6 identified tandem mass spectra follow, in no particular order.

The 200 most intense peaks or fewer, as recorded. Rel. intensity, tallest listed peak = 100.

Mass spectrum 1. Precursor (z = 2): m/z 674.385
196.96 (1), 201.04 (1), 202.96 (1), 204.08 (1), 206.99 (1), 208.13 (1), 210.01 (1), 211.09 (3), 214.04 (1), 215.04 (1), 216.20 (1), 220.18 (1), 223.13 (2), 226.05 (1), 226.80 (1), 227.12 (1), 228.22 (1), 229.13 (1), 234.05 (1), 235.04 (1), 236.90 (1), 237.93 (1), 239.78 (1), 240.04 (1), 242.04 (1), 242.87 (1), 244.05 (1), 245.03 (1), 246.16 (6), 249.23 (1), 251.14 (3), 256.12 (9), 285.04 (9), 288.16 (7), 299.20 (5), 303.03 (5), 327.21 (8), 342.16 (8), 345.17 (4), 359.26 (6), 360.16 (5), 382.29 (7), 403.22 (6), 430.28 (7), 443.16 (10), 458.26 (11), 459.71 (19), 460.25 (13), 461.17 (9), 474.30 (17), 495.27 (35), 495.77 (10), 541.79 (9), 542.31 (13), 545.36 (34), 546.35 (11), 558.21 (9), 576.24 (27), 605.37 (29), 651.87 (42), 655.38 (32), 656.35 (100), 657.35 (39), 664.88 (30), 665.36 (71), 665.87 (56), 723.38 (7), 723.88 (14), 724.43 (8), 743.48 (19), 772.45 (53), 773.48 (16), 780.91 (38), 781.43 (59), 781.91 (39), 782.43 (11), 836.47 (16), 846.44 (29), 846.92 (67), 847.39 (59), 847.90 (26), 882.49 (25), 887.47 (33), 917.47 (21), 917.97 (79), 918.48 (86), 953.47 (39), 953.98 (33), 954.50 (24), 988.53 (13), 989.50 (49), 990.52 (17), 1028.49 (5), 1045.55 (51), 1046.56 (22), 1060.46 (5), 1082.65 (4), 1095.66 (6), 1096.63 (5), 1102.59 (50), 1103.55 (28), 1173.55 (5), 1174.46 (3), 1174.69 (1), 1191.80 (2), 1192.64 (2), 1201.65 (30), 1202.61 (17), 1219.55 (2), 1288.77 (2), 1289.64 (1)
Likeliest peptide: RYAVDEALALVK [99%]
What each peak is: 246.16 (y2), 359.26 (y3), 430.28 (y4), 743.48 (y7), 1028.49 (y10), 1191.80 (y11), 605.37 (b5), 403.22 (b7 2+), 918.48 (b8), 459.71 (b8 2+), 989.50 (b9), 495.27 (b9 2+), 1102.59 (b10), 1201.65 (b11), 342.16 (y3-NH3), 303.03 (b2-NH3), 665.36 (p-H2O 2+), 990.52 (b9 13C), 1103.55 (b10 13C), 1202.61 (b11 13C)

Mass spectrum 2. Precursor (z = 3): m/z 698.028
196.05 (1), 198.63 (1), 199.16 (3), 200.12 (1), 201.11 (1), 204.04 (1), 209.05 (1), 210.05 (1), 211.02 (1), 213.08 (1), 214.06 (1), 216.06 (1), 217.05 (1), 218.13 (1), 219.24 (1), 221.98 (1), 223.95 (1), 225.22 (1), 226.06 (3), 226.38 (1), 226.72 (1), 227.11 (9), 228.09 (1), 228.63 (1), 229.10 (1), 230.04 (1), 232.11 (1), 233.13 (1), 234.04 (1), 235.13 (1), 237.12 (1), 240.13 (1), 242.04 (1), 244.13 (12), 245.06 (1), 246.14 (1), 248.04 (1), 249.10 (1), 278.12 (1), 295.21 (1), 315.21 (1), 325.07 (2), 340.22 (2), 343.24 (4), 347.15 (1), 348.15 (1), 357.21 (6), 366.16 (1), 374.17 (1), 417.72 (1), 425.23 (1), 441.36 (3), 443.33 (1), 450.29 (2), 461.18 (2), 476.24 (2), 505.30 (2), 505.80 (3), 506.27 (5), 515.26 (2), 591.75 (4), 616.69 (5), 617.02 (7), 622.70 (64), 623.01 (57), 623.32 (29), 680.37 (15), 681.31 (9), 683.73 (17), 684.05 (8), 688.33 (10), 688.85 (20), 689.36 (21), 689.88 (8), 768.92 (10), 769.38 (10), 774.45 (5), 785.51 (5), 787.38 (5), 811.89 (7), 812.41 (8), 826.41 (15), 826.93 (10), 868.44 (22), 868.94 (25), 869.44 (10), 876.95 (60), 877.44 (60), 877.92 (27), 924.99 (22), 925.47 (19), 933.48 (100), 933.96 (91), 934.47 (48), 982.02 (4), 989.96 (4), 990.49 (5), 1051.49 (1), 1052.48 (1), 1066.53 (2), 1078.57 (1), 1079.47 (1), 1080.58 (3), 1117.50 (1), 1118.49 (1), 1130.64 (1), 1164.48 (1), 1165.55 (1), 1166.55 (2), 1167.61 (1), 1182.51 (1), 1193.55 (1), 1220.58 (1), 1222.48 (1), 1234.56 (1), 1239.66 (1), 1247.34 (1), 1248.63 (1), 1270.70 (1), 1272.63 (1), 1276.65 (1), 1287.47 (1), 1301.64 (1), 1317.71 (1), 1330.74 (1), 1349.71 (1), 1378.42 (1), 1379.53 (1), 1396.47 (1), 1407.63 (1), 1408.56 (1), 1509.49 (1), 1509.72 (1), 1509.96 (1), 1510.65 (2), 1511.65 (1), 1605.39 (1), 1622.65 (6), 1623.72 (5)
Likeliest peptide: LIITDEHNEQHEYLIPK [99%]
What each peak is: 244.13 (y2), 357.21 (y3), 450.29 (y7 2+), 768.92 (y12 2+), 826.41 (y13 2+), 876.95 (y14 2+), 933.48 (y15 2+), 622.70 (y15 3+), 990.49 (y16 2+), 441.36 (b4), 1622.65 (b13), 811.89 (b13 2+), 226.06 (y2-H2O), 199.16 (a2), 227.11 (b2 or y2-NH3), 1623.72 (b13 13C)

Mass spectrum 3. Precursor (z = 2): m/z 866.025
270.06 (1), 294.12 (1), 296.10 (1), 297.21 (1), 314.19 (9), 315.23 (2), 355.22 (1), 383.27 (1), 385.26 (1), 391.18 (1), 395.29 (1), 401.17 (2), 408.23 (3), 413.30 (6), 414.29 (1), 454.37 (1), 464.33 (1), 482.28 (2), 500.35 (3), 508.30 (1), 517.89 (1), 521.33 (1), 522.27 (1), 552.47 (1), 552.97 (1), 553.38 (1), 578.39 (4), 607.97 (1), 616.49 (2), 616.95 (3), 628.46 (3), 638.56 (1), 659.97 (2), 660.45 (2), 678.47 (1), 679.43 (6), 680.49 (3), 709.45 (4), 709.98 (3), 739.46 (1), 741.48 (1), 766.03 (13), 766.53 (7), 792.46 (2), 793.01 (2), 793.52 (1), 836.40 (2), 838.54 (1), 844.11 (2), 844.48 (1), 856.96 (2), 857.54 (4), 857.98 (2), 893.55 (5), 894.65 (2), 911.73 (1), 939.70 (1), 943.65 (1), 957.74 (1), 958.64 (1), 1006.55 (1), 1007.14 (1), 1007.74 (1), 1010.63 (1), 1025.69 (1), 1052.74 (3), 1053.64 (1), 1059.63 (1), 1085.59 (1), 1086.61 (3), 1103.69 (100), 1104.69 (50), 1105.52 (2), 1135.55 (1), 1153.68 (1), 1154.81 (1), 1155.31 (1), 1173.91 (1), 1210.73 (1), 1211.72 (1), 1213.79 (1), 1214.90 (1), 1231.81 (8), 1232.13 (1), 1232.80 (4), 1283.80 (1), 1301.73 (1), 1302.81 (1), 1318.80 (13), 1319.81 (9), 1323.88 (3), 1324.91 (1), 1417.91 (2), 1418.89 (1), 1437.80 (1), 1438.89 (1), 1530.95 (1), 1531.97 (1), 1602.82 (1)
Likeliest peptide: TVLVSKPITITGINFK [99%]
What each peak is: 408.23 (y3), 578.39 (y5), 679.43 (y6), 893.55 (y8), 1103.69 (y10), 1231.81 (y11), 616.49 (y11 2+), 1318.80 (y12), 1417.91 (y13), 709.45 (y13 2+), 766.03 (y14 2+), 314.19 (b3), 413.30 (b4), 500.35 (b5), 628.46 (b6), 1052.74 (b10), 1323.88 (b13), 793.01 (b15 2+), 1086.61 (y10-NH3), 414.29 (b4 13C), 680.49 (y6 13C), 894.65 (y8 13C), 1053.64 (b10 13C), 1104.69 (y10 13C), 1319.81 (y12 13C), 1324.91 (b13 13C), 1418.89 (y13 13C)

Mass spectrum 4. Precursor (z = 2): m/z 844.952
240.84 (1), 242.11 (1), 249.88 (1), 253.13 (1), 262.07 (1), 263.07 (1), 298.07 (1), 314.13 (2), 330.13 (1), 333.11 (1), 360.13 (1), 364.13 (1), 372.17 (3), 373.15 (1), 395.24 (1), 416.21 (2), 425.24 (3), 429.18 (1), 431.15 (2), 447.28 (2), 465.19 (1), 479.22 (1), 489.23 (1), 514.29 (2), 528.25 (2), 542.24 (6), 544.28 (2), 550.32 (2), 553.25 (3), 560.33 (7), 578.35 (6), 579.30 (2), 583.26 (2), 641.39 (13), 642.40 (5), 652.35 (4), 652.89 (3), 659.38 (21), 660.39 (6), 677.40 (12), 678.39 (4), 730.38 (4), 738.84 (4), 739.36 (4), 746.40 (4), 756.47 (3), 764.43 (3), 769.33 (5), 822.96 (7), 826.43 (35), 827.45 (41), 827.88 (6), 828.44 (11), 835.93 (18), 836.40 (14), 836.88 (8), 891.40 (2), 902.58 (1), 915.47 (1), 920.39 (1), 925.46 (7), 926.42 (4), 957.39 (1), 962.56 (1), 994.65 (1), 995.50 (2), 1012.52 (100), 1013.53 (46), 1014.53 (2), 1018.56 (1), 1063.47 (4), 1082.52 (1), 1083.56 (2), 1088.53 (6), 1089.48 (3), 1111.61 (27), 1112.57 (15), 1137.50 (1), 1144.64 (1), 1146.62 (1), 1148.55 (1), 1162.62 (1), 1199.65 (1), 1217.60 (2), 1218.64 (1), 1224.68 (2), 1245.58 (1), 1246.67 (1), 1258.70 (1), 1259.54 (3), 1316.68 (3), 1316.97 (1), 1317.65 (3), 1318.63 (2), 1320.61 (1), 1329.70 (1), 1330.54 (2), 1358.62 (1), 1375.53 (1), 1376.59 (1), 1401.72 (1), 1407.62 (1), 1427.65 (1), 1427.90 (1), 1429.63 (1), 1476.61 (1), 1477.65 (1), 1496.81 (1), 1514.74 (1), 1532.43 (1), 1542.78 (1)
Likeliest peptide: VYTTIVPQDQIAANR [99%]
What each peak is: 544.28 (y5), 1012.52 (y9), 1111.61 (y10), 578.35 (b5), 677.40 (b6), 769.33 (y7-H2O), 560.33 (b5-H2O), 659.38 (b6-H2O), 756.47 (b7-H2O), 550.32 (a5), 746.40 (a7), 835.93 (p-H2O 2+), 579.30 (b5 13C), 660.39 (b6-H2O 13C), 678.39 (b6 13C), 1013.53 (y9 13C), 1112.57 (y10 13C)

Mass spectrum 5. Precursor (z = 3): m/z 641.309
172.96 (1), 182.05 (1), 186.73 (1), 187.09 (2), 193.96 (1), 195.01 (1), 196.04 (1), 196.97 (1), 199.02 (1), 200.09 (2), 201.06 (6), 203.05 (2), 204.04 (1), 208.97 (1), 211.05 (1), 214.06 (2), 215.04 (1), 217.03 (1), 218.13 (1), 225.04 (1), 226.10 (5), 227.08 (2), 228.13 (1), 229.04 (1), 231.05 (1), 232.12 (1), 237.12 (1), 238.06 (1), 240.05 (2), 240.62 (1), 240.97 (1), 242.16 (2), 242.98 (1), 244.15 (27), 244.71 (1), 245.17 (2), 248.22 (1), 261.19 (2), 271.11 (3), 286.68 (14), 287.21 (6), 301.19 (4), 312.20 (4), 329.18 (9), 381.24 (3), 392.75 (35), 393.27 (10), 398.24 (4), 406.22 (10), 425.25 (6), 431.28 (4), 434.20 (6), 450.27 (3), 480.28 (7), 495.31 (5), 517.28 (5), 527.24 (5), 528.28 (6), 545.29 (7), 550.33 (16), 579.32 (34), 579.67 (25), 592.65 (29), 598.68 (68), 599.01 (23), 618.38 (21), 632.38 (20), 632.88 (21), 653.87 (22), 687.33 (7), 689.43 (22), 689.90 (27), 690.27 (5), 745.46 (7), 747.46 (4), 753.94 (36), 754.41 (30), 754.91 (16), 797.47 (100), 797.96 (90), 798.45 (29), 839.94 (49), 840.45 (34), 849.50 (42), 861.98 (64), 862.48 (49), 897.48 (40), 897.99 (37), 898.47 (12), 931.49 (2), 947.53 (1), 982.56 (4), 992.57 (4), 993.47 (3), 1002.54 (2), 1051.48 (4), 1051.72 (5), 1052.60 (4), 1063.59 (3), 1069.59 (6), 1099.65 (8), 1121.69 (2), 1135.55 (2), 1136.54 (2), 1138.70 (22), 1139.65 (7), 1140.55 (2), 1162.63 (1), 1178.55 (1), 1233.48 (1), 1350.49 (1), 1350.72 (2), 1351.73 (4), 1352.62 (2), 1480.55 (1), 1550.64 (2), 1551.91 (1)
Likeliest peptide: GAAESEAAGIYAAASDKDPK [99%]
What each peak is: 244.15 (y2), 618.38 (y12 2+), 653.87 (y13 2+), 753.94 (y15 2+), 797.47 (y16 2+), 861.98 (y17 2+), 897.48 (y18 2+), 598.68 (y18 3+), 329.18 (b4), 545.29 (b6), 687.33 (b8), 839.94 (b18 2+), 226.10 (y2-H2O), 398.24 (b5-H2O), 527.24 (b6-H2O), 1002.54 (b11-H2O), 301.19 (a4), 517.28 (a6), 689.43 (y6 or y14 2+)

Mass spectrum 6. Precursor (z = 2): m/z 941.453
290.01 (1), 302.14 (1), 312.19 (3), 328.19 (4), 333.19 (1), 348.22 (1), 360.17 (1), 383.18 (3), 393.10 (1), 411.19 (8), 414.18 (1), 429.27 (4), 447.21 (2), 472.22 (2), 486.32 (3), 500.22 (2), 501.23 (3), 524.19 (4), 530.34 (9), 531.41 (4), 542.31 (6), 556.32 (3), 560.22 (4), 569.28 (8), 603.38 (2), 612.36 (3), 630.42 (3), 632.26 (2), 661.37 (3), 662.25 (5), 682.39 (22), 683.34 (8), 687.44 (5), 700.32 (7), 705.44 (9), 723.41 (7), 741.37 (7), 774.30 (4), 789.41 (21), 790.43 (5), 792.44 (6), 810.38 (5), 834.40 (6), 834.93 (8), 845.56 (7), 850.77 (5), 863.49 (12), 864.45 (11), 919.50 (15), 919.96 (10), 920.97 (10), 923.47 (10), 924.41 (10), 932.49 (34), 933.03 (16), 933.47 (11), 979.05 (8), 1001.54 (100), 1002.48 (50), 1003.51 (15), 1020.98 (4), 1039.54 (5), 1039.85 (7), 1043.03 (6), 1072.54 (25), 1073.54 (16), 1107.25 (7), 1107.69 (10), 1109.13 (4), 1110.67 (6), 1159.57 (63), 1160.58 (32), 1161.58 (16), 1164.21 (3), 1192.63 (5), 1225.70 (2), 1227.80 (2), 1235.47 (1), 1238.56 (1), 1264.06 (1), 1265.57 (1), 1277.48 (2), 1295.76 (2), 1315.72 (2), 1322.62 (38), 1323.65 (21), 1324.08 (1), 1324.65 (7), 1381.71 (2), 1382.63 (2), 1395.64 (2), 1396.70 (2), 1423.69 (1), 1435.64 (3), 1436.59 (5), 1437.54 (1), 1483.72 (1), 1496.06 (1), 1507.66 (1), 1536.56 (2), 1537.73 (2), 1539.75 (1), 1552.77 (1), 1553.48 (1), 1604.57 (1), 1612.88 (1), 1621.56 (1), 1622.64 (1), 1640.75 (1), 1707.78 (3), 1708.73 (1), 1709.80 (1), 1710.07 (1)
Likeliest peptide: TLMTLYSAPDC(cam)VFAHR [99%]
What each peak is: 312.19 (y2), 383.18 (y3), 530.34 (y4), 789.41 (y6), 1001.54 (y8), 501.23 (y8 2+), 1072.54 (y9), 1159.57 (y10), 1322.62 (y11), 1435.64 (y12), 834.40 (y14 2+), 560.22 (b5), 723.41 (b6), 810.38 (b7), 1707.78 (b15), 612.36 (y5-NH3), 328.19 (b3-H2O), 429.27 (b4-H2O), 542.31 (b5-H2O), 705.44 (b6-H2O), 792.44 (b7-H2O), 863.49 (b8-H2O), 932.49 (p-H2O 2+), 531.41 (y4 13C), 790.43 (y6 13C), 1002.48 (y8 13C), 1073.54 (y9 13C), 1160.58 (y10 13C), 1323.65 (y11 13C), 1708.73 (b15 13C)

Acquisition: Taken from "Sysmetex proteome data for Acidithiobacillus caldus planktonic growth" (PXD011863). The specimen is from Acidithiobacillus caldus. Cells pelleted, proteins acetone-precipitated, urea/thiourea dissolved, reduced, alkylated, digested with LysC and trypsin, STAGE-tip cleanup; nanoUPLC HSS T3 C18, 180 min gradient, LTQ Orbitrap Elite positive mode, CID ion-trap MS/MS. For digestion, trypsin was used. MS used: LTQ Orbitrap Elite. The fragment scans are low resolution (about ±0.5 m/z).